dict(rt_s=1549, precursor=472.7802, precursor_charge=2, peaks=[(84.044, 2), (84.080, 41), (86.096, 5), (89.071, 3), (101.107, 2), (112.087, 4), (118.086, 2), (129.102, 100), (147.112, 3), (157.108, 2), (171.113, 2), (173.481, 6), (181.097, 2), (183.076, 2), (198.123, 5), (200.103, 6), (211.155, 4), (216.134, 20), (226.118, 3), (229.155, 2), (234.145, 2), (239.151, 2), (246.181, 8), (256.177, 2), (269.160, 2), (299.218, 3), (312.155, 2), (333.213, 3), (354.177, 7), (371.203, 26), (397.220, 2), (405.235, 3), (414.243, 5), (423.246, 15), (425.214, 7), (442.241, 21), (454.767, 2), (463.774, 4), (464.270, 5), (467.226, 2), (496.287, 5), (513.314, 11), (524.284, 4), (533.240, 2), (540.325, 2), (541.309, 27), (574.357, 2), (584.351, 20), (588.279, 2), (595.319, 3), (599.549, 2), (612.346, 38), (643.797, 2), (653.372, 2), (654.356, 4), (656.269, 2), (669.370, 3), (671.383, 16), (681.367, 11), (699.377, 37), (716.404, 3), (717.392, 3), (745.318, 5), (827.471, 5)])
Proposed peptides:
#1 RVDAVASKV - 0.99
Elemental formula: C40H73N13O13
Mass error: +0.8 ppm
Cleavages seen: 7 of 8
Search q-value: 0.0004
Order not fixed by the main ion series: R1-V2
Fragment matches:
- immonium K-NH3, 84.080
- immonium K, 101.107
- immonium R-NH3, 112.087
- y1, 118.086
- AV internal, 171.113
- SK-H2O internal, 198.123
- SK internal, 216.134
- y2-NH3, 229.155
- b2-NH3, 239.151
- y2, 246.181
- b2, 256.177
- y3, 333.213
- b3-NH3, 354.177
- b3, 371.203
- b8-H2O++, 405.235
- b8++, 414.243
- b4-NH3, 425.214
- b4, 442.241
- p-H2O++, 463.774
- p-NH3++, 464.270
- a5, 513.314
- b5-NH3, 524.284
- b5, 541.309
- y6, 574.357
- a6, 584.351
- b6-NH3, 595.319
- b6, 612.346
- a7, 671.383
- b7-H2O, 681.367
- b7, 699.377
- b8, 827.471

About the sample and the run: The sample was sourced from Homo sapiens. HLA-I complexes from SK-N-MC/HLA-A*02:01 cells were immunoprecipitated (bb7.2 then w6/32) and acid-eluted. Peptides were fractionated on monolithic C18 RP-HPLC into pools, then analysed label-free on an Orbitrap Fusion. Conditions of this sample: run type: fraction series; strain: SK-N-MC expressing HLA-A*02:01; material: cells; health: Ewing sarcoma; treatment: interferon gamma; dose: 100 IU/mL; time: 24 h; extract: HLA class I peptides (bb7.2 immunoprecipitation); fraction: 10. Proteolytic digestion was not part of the sample preparation. Tandem mass spectra were obtained on Orbitrap Fusion by means of HCD fragmentation.